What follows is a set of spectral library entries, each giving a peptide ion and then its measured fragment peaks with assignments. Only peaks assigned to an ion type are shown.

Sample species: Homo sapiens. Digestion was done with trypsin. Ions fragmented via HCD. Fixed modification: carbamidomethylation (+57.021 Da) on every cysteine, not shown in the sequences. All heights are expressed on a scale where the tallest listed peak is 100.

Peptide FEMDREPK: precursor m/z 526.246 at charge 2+
(120.081, 100) Imm-F
(129.102, 26) y1-H2O
(130.086, 6) y1-NH3
(147.113, 7) y1
(226.154, 30) y2-H2O
(244.165, 82) y2
(249.123, 94) a2
(277.117, 53) b2
(286.149, 6) int. RE
(388.194, 15) y6^2
(443.707, 6) y7-H2O^2
(529.308, 46) y4
(532.219, 25) int. EMDR
(644.335, 23) y5
(679.285, 29) b5
(757.367, 22) y6-H2O
(775.377, 90) y6
(780.330, 32) a6
(808.325, 61) b6
(886.415, 7) y7-H2O
(904.418, 27) y7
How sure: 99%

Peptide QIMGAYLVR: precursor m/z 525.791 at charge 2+
(101.072, 24) a1
(104.053, 51) Imm-M
(112.087, 7) Imm-R-NH3
(129.066, 49) int. GA
(136.076, 73) Imm-Y
(158.092, 15) y1-NH3
(175.119, 86) y1
(189.069, 5) int. MG
(214.155, 60) a2
(224.140, 29) b2-H2O
(242.150, 15) b2
(257.161, 8) y2-NH3
(274.187, 14) y2
(292.130, 7) int. GAY
(356.162, 6) b3-NH3
(387.271, 7) y3
(413.182, 17) b4-NH3
(550.332, 29) y4
(621.372, 14) y5
(678.394, 74) y6
(809.432, 100) y7
How sure: 99%